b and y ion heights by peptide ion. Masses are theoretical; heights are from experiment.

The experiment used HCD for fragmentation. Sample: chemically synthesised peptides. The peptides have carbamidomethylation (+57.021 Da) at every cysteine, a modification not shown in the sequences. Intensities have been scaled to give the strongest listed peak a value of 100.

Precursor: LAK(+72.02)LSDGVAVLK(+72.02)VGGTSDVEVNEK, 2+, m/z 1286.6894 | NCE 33
147.113 = 18% = y1; 385.245 = 100% = b3; 390.198 = 37% = y3;
489.267 = 39% = y4; 618.309 = 34% = y5; 717.378 = 23% = y6;
919.437 = 17% = y8; 927.515 = 21% = b9; 1077.506 = 14% = y10;
1134.527 = 63% = y11; 1233.596 = 40% = y12; 1433.712 = 24% = y13;
1546.796 = 14% = y14

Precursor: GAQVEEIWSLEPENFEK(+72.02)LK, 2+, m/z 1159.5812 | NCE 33
129.066 = 7% = b2; 147.113 = 7% = y1; 257.124 = 39% = b3;
260.197 = 6% = y2; 356.193 = 13% = b4; 460.313 = 21% = y3;
485.235 = 10% = b5; 589.356 = 9% = y4; 614.278 = 20% = b6;
727.362 = 13% = b7; 736.424 = 11% = y5; 850.467 = 11% = y6;
913.441 = 10% = b8; 1000.473 = 4% = b9; 1076.562 = 100% = y8;
1095.552 = 3% = y17^2+; 1205.605 = 26% = y9; 1242.600 = 3% = b11;
1318.689 = 16% = y10; 1405.721 = 31% = y11; 1591.800 = 30% = y12;
1704.884 = 5% = y13

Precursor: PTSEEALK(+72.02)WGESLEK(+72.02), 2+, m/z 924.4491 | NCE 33
199.108 = 4% = b2; 286.140 = 69% = b3; 415.182 = 72% = b4;
544.225 = 100% = b5; 615.262 = 71% = b6; 815.386 = 11% = b14^2+;
1233.636 = 36% = y9; 1304.673 = 30% = y10; 1433.716 = 19% = y11

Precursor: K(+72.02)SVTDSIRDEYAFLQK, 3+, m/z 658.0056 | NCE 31
147.113 = 71% = y1; 275.171 = 25% = y2; 387.224 = 27% = b3;
388.255 = 27% = y3; 488.271 = 1% = b4; 535.324 = 22% = y4;
585.301 = 5% = y9^2+; 603.298 = 14% = b5; 606.361 = 9% = y5;
641.843 = 1% = y10^2+; 683.828 = 19% = b11^2+; 685.359 = 33% = y11^2+;
719.346 = 17% = b12^2+; 742.873 = 15% = y12^2+; 793.396 = 61% = y13^2+;
842.931 = 100% = y14^2+; 886.447 = 95% = y15^2+; 913.452 = 1% = b15^2+;
1013.494 = 4% = y8; 1074.543 = 2% = b9; 1203.585 = 3% = b10;
1282.679 = 2% = y10; 1366.649 = 1% = b11; 1437.686 = 6% = b12;
1484.738 = 1% = y12; 1584.754 = 1% = b13

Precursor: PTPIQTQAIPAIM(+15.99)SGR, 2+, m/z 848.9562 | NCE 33
175.119 = 6% = y1; 199.108 = 14% = b2; 232.140 = 2% = y2;
296.160 = 6% = b3; 319.172 = 5% = y3; 409.245 = 10% = b4;
466.208 = 5% = y4; 537.303 = 6% = b5; 579.292 = 2% = y5;
638.351 = 2% = b6; 650.329 = 3% = y6; 701.380 = 1% = y13^2+;
747.382 = 100% = y7; 749.906 = 10% = y14^2+; 766.409 = 3% = b7;
800.430 = 2% = y15^2+; 837.446 = 7% = b8; 860.466 = 25% = y8;
931.503 = 32% = y9; 950.531 = 6% = b9; 1059.562 = 24% = y10;
1160.609 = 41% = y11; 1288.668 = 22% = y12; 1401.752 = 4% = y13;
1498.805 = 8% = y14

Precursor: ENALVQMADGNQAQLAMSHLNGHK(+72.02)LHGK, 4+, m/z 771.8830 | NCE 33
147.113 = 25% = y1; 204.134 = 19% = y2; 244.093 = 51% = b2;
315.130 = 100% = b3; 341.193 = 40% = y3; 428.214 = 26% = b4;
454.277 = 15% = y4; 527.282 = 11% = b5; 606.833 = 12% = y10^2+;
650.349 = 26% = y11^2+; 654.393 = 15% = y5; 655.341 = 14% = b6;
715.870 = 18% = y12^2+; 751.388 = 68% = y13^2+; 786.381 = 11% = b7;
807.930 = 53% = y14^2+; 871.960 = 23% = y15^2+; 907.478 = 53% = y16^2+;
962.517 = 43% = y8; 1057.040 = 24% = y19^2+; 1075.601 = 20% = y9;
1114.553 = 14% = y20^2+; 1150.072 = 15% = y21^2+; 1212.660 = 16% = y10;
1215.592 = 11% = y22^2+; 1430.732 = 11% = y12

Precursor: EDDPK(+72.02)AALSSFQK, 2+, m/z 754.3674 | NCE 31
147.113 = 29% = y1; 245.077 = 4% = b2; 275.171 = 9% = y2;
355.198 = 1% = y6^2+; 360.104 = 6% = b3; 400.177 = 4% = b7^2+;
422.240 = 12% = y3; 457.157 = 2% = b4; 500.235 = 11% = b9^2+;
509.272 = 16% = y4; 526.293 = 15% = y9^2+; 574.819 = 100% = y10^2+;
596.304 = 50% = y5; 632.333 = 3% = y11^2+; 657.273 = 18% = b5;
709.388 = 43% = y6; 728.310 = 9% = b6; 780.425 = 52% = y7;
799.347 = 2% = b7; 851.462 = 70% = y8; 1051.578 = 13% = y9;
1148.631 = 19% = y10; 1263.658 = 1% = y11

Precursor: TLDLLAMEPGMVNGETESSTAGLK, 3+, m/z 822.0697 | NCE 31
147.113 = 100% = y1; 215.139 = 16% = b2; 260.197 = 43% = y2;
317.218 = 18% = y3; 330.166 = 35% = b3; 443.250 = 14% = b4;
576.335 = 44% = y6; 663.367 = 7% = y7; 789.377 = 27% = y16^2+;
792.410 = 3% = y8; 853.899 = 10% = y17^2+; 887.454 = 9% = b8;
893.457 = 29% = y9; 1041.529 = 7% = b10; 1079.521 = 23% = y11;
1193.564 = 18% = y12; 1292.633 = 16% = y13

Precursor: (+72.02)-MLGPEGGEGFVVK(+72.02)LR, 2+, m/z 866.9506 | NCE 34
175.119 = 100% = y1; 288.203 = 20% = y2; 471.227 = 20% = b4;
488.319 = 21% = y3; 587.388 = 23% = y4; 680.367 = 15% = y12^2+;
686.456 = 20% = y5; 890.546 = 28% = y7; 1019.588 = 16% = y8;
1076.610 = 34% = y9; 1133.631 = 53% = y10; 1359.727 = 30% = y12

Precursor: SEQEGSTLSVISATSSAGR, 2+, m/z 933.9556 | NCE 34
175.119 = 34% = y1; 217.082 = 26% = b2; 345.140 = 25% = b3;
578.289 = 19% = y6; 649.326 = 23% = y7; 736.358 = 70% = y8;
849.442 = 60% = y9; 948.511 = 32% = y10; 1035.543 = 100% = y11;
1148.627 = 40% = y12; 1249.675 = 32% = y13; 1393.728 = 50% = y15

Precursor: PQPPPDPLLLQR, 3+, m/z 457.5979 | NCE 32
175.119 = 100% = y1; 226.119 = 11% = b2; 265.176 = 5% = y4^2+;
303.178 = 13% = y2; 370.245 = 9% = y6^2+; 416.262 = 52% = y3;
420.224 = 29% = b4; 517.277 = 2% = b5; 524.811 = 9% = y9^2+;
529.346 = 72% = y4; 632.304 = 47% = b6; 642.430 = 11% = y5;
729.357 = 7% = b7; 739.482 = 23% = y6; 842.441 = 4% = b8;
854.509 = 1% = y7; 1048.615 = 2% = y9